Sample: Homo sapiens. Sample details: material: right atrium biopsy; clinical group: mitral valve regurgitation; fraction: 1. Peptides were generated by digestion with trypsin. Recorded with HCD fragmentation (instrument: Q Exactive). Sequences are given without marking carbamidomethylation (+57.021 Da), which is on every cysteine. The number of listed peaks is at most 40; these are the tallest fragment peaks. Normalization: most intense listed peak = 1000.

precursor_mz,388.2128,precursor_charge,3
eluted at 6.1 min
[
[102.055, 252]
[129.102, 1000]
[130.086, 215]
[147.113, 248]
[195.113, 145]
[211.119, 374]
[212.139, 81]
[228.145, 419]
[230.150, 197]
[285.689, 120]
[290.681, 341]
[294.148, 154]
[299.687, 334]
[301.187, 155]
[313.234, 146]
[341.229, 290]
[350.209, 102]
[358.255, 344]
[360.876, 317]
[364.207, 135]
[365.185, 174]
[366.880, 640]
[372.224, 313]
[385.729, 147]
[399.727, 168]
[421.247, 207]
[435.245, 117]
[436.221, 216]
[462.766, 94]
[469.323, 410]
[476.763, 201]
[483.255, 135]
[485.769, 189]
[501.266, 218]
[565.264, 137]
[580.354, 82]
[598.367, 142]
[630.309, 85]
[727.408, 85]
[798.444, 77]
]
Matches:
#1 ARLKEEAAM[+15.9949]K - very strong, 99%
Formula: C48H87N15O16S; Calculated monoisotopic mass: 1161.6176 Da; Protein's organism: Homo sapiens
Fragment ions: immonium E 102.055, y1-H2O 129.102, y1-NH3 130.086, y1 147.113, b2-NH3 211.119, b2 228.145, y2-CH4SO 230.150, b5-H2O++ 290.681, y2 294.148, b5++ 299.687, y3-CH4SO 301.187, a3 313.234, b3 341.229, b6++ 364.207, y3 365.185, parent-CH4SO+++ 366.880, y4-CH4SO 372.224, b7++ 399.727, b8++ 435.245, y4 436.221, b4 469.323, y5-CH4SO 501.266, y5 565.264, b5-H2O 580.354, b5 598.367, y6-CH4SO 630.309, b6 727.408, b7 798.444